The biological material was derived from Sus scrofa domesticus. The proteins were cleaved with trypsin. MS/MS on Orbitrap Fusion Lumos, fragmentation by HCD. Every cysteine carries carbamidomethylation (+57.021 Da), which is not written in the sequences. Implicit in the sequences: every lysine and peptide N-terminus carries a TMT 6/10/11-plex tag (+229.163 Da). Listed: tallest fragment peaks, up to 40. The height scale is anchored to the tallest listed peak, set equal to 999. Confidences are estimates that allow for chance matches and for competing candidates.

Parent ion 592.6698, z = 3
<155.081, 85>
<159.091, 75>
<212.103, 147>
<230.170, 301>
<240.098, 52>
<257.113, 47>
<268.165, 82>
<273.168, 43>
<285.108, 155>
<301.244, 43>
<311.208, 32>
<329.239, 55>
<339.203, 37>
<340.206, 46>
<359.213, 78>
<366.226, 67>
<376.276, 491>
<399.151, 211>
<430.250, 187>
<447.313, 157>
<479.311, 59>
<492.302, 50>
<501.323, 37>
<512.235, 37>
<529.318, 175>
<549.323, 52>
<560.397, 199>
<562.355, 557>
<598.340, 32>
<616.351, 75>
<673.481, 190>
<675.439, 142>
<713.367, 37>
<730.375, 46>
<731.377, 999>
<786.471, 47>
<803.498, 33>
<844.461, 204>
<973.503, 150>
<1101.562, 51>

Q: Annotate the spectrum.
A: 376.276 y1 +K | 562.355 y2 +W | 675.439 y3 +L | 803.498 y4 +Q | 359.213 b1 +E | 430.250 b2 +A | 529.318 b3 +V | 616.351 b4 +S | 731.377 b5 +D | 844.461 b6 +L | 973.503 b7 +E | 1101.562 b8 +Q | 273.168 y2-NH3^2 | 786.471 y4-NH3 | 598.340 b4-H2O | 713.367 b5-H2O | 501.323 a3 | 159.091 immonium W | 230.170 whole tag

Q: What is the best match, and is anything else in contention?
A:
1. EAVSDLEQLWK (0.99)

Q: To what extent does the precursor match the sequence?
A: Error in ppm: +0.3 (calculated m/z 592.6696).

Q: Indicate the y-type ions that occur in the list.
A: y1, y2, y3 and y4.